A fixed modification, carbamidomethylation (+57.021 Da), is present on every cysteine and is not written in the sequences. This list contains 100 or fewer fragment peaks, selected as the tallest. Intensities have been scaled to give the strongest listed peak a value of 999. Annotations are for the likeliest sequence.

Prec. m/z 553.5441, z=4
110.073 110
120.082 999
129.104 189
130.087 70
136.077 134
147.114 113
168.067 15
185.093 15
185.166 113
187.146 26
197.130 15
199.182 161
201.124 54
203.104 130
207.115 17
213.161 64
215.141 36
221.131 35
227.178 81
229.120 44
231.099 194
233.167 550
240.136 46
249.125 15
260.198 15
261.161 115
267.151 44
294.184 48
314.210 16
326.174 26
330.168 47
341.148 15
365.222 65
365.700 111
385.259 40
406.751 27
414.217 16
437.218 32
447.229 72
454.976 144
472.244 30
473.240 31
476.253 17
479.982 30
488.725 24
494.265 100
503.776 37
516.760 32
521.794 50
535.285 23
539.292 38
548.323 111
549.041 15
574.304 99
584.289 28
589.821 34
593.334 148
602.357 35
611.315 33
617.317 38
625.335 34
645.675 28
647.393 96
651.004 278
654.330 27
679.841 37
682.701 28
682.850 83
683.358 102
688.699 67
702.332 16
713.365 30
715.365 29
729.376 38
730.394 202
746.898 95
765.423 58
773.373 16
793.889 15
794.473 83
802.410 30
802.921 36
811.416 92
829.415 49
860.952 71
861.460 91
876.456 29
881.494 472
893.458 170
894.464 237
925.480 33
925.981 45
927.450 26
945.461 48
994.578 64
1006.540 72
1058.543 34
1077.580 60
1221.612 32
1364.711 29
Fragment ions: 147.114 [y1], 294.184 [y2], 365.222 [y3], 494.265 [y4], 593.334 [y5], 730.394 [y6], 365.700 [y6²⁺], 893.458 [y7], 447.229 [y7²⁺], 1006.540 [y8], 503.776 [y8²⁺], 1077.580 [y9], 539.292 [y9²⁺], 589.821 [y10²⁺], 625.335 [y11²⁺], 1364.711 [y12], 682.850 [y12²⁺], 746.898 [y13²⁺], 811.416 [y14²⁺], 860.952 [y15²⁺], 574.304 [y15³⁺], 925.480 [y16²⁺], 617.317 [y16³⁺], 651.004 [y17³⁺], 688.699 [y18³⁺], 261.161 [b2], 129.104 [y1-H2O], 130.087 [y1-NH3], 476.253 [y4-H2O], 713.365 [y6-NH3], 802.410 [y14-H2O²⁺], 802.921 [y14-NH3²⁺], 473.240 [b4-H2O], 945.461 [b8-NH3], 233.167 [a2], 549.041 [precursor-H2O⁴⁺], 187.146 [internal-LT-CO], 197.130 [internal-LT-H2O], 201.124 [internal-EV-CO], 203.104 [internal-TE-CO], 215.141 [internal-LT], 229.120 [internal-EV], 231.099 [internal-TE], 330.168 [internal-TEV], 414.217 [internal-LYH], 437.218 [internal-HVEA], 472.244 [internal-VEKN[+0.9840]], 110.073 [imm H], 120.082 [imm F], 136.077 [imm Y], 683.358 [y12²⁺ isotope], 861.460 [y15²⁺ isotope], 925.981 [y16²⁺ isotope]
Proposed sequence: FLTEVEKN[+0.9840]ATALYHVEAFK (prob. 0.99)
Modified residues: deamidation on N8
Monoisotopic mass: 2210.1259 Da
Mass error: +9.6 ppm
From protein: Multiple inositol polyphosphate phosphatase 1 (MINPP1, Q9UNW1)
Protein's organism: Homo sapiens
Precursor neutral mass: 2210.147 Da

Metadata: The material is from Homo sapiens. The peptides result from digestion with trypsin. Fragmentation | HCD.